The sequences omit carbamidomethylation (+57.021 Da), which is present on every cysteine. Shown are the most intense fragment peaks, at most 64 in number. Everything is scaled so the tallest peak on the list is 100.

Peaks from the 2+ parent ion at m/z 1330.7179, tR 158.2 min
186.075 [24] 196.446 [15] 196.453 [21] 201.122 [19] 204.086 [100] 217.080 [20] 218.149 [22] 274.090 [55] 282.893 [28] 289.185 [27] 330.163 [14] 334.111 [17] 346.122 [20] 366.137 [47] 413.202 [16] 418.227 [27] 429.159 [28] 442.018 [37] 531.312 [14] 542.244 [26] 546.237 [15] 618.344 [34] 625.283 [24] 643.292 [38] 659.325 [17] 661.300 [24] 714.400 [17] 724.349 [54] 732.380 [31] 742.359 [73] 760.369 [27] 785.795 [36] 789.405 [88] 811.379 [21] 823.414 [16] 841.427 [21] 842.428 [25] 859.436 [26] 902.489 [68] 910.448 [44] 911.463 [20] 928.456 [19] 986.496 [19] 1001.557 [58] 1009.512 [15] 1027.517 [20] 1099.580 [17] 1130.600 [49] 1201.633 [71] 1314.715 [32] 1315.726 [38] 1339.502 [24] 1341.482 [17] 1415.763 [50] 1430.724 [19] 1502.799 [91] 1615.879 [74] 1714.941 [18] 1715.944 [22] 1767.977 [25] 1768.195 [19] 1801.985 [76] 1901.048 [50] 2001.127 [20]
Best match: TLSEETVVSVLSTLAEVLGNSLEAAK (0.99)
Theoretical neutral mass: 2659.4168 Da; Error: +1.7 ppm; Intensity explained: 61%; Cleavages seen: 19 of 25; Neutral mass: 2659.421 Da; Order taken from the database: T1-T6, A25-K26
Peak identities:
* 201.122 = y2-NH3
* 217.080 = int(SE)
* 218.149 = y2
* 289.185 = y3
* 330.163 = int(LSE)
* 346.122 = int(SEE)
* 413.202 = b4-H2O
* 418.227 = y4
* 531.312 = y5
* 542.244 = b5-H2O
* 618.344 = y6
* 643.292 = b6-H2O
* 661.300 = b6
* 732.380 = y7
* 742.359 = b7-H2O
* 760.369 = b7
* 789.405 = y8
* 841.427 = b8-H2O
* 859.436 = b8
* 902.489 = y9
* 928.456 = b9-H2O
* 1001.557 = y10
* 1027.517 = b10-H2O
* 1130.600 = y11
* 1201.633 = y12
* 1314.715 = y13
* 1315.726 = y13 isotope
* 1415.763 = y14
* 1502.799 = y15
* 1615.879 = y16
* 1714.941 = y17
* 1715.944 = y17 isotope
* 1801.985 = y18
* 1901.048 = y19

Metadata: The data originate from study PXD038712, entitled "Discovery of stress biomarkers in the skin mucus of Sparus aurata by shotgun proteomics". The sample derives from Sparus aurata. Conditions of this sample: material: skin mucus; treatment: hypoxia. Proteins were proteolysed with trypsin. Instrument: Q Exactive.